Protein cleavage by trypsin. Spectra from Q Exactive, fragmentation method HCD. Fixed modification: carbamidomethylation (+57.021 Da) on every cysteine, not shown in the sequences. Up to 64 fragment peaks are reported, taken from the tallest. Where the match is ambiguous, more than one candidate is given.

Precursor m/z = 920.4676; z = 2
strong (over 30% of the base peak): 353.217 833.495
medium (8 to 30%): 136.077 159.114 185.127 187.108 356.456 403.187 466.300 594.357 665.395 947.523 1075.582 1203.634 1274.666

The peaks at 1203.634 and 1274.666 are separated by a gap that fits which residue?
The peaks are 71.032 apart, matching alanine (A) with residue mass 71.037.

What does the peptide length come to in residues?
17 residues in total.

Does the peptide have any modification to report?
Yes, report a heavy SILAC label on R17.

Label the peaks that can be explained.
185.13 [y1 +R[+10.0083]] | 353.22 [y3 +PA] | 466.30 [y4 +I] | 594.36 [y5 +Q] | 665.40 [y6 +A] | 833.50 [y8 +PA] | 947.52 [y9 +N] | 1075.58 [y10 +Q] | 1203.63 [y11 +Q] | 1274.67 [y12 +A] | 187.11 [b2 +SV] | 403.19 [b4 +TD] | 159.11 [a2] | 136.08 [imm(Y)]

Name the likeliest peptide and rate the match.
1. SVTDYAQQNPAAQIPAR[+10.0083], very strong, 99%

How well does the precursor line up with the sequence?
A theoretical m/z of 920.4648 puts the error at +3.0 ppm.

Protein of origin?
Isoform 6 of Unconventional myosin-VI (MYO6, Q9UM54-6, Homo sapiens), residues 1142 to 1158.